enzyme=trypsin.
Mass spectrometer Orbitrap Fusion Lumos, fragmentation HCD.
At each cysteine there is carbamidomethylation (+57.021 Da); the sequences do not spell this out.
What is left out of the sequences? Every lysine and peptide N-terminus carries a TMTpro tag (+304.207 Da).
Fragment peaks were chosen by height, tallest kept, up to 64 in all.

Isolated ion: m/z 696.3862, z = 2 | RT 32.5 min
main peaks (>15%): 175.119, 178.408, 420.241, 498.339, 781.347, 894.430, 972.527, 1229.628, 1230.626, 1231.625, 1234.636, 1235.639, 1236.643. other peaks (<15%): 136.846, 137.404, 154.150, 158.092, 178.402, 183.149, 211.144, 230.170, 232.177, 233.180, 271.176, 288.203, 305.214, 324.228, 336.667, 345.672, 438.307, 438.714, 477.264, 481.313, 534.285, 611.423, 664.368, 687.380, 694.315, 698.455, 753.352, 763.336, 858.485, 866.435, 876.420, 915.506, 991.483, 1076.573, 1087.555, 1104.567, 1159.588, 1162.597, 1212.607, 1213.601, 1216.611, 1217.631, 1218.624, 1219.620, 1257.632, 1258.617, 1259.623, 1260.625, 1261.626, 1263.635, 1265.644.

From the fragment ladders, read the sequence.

From precursor m/z 696.3862 and charge 2+, the neutral mass comes to 1390.758 Da.

y series | from C-terminus | start H2O + H+ (19.018):
y1 175.119: +156.101 = R
y2 288.203: +113.084 = L/I
y4 498.339: +210.136 = a gap that could be L/I + P
y5 611.423: +113.084 = L/I
y6 698.455: +87.032 = S
y7 858.485: +160.030 = C(+57.02)
y8 915.506: +57.021 = G
y9 972.527: +57.021 = G
The last y ion falls 419.24 short of MH+, which corresponds to D with the terminal +304.21

b ladder, read from the N-terminal end, beginning with a proton (1.007):
b1 420.241: +419.234 = D with the terminal +304.21
b2 477.264: +57.023 = G
b3 534.285: +57.021 = G
b4 694.315: +160.030 = C(+57.02)
b5 781.347: +87.032 = S
b6 894.430: +113.083 = L/I
b7 991.483: +97.053 = P
b8 1104.567: +113.084 = L/I
The gap from the last b ion to the whole peptide (MH+, less water) is 269.19, which corresponds to a gap that could be L/I + R

The peptide comes out as DGGCSLPILR, calculated mass 1390.756 Da. Caveat: nothing in these steps tells L from I.

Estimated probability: 99%
Fragment matches: 158.09 is y1-NH3, 175.12 is y1, 271.18 is y2-NH3, 288.20 is y2, 305.21 is cleaved tag, 324.23 is int. LPI, 420.24 is b1, 477.26 is b2, 481.31 is y4-NH3, 498.34 is y4, 534.29 is b3, 611.42 is y5, 687.38 is prec-H2O(2+), 694.32 is b4, 698.46 is y6, 753.35 is a5, 763.34 is b5-H2O, 781.35 is b5, 858.49 is y7, 866.44 is a6, 876.42 is b6-H2O, 894.43 is b6, 915.51 is y8, 972.53 is y9, 991.48 is b7, 1076.57 is a8, 1104.57 is b8